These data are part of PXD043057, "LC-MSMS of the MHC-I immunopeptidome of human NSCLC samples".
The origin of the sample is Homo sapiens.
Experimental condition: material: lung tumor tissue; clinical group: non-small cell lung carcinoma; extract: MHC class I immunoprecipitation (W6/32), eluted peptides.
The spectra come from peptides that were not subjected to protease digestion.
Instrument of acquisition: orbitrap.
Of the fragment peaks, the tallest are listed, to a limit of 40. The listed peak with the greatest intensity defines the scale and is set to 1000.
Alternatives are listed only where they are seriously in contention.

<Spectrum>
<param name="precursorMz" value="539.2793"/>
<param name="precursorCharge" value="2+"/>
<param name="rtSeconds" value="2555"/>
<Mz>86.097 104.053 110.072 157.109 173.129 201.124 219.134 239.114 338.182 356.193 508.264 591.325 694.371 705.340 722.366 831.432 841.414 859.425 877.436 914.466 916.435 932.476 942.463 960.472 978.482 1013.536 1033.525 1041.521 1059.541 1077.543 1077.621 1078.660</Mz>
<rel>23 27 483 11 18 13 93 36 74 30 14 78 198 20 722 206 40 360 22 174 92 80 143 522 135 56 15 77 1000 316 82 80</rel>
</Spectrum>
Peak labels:
219.134 → y2
356.193 → y3
591.325 → b5
722.366 → b6
859.425 → b7
960.472 → b8
201.124 → y2-H2O
338.182 → y3-H2O
705.340 → b6-NH3
841.414 → b7-H2O
942.463 → b8-H2O
694.371 → a6
831.432 → a7
932.476 → a8
239.114 → int(HT)
86.097 → immonium L/I
104.053 → immonium M
110.072 → immonium H
Match: RLYTGMHTV [very likely]
PTMs: none
Chemical formula: C47H76N14O13S
Theoretical neutral mass: 1076.5437 Da
Matched intensity: 60%
Bond coverage: 4 of 8
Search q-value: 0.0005
Organism: Homo sapiens
Measured neutral mass: 1076.544 Da
Order not fixed by the main ion series: R1-G5